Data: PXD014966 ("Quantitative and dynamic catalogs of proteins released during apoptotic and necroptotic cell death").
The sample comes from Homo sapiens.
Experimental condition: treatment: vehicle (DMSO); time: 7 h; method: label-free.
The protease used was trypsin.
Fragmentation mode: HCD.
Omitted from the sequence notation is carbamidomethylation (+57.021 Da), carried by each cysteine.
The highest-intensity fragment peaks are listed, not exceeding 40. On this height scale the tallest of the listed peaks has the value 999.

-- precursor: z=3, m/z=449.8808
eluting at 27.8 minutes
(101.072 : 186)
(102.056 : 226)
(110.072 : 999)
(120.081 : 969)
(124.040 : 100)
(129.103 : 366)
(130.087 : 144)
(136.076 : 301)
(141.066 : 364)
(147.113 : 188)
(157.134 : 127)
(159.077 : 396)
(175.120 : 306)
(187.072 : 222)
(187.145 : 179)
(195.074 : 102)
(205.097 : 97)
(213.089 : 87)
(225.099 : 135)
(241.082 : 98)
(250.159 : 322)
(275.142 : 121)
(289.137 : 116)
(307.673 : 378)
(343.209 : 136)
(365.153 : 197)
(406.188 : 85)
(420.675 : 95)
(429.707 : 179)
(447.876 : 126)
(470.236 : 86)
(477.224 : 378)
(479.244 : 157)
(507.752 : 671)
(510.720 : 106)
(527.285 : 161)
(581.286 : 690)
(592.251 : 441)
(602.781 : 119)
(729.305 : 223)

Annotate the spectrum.
| m/z | ion |
|---|---|
| 175.120 | y1 +R |
| 343.209 | y3 +PA |
| 250.159 | y4^2 +R |
| 307.673 | y5^2 +D |
| 429.707 | y7^2 +ED |
| 479.244 | y8^2 +V |
| 507.752 | y9^2 +G |
| 581.286 | y10^2 +F |
| 187.072 | b2 +GE |
| 470.236 | y8-18^2 |
| 159.077 | a2 |
| 205.097 | int(FG) |
| 102.056 | immonium E |
| 120.081 | immonium F |

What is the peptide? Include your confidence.
GEFGVEDDRPAR
Reliability: very strong

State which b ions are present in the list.
b2.

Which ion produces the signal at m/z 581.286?
m/z 581.286 is y10^2: the last 10 residues (FGVEDDRPAR), charge 2+.